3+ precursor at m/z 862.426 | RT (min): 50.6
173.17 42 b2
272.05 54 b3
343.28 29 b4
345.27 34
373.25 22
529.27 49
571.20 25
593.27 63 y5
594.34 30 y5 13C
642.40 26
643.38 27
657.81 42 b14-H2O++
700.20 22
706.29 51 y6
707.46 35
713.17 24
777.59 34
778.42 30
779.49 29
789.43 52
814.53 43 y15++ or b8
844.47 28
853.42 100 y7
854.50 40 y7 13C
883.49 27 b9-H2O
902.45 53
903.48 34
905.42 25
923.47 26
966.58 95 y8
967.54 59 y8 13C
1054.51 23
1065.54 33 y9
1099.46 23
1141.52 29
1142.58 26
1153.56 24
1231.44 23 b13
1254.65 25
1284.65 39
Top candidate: TAVAQDDISGDGTTSTVIFIGELM(+15.99)K - 0.90
Formula: C110H181N27O42S | Theoretical neutral mass: 2584.2578 Da | Intensity explained: 49% | Cleavages seen: 9 of 24 | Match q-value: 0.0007 | Residues whose order the peaks leave open: T1-A2, Q5-T13, T14-T16, G21-K25

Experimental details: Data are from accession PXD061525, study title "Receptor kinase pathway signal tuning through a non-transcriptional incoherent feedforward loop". Sample organism: Arabidopsis thaliana. The sample: treatment: CLE45 peptide; material: roots; dose: 20 nM; time: 3 h treatment; extract: anti-GFP immunoprecipitate, gel lane 15-250 kDa. Digestion was done with trypsin. Instrument = Orbitrap Fusion. Fragment m/z values are accurate only to about 0.5.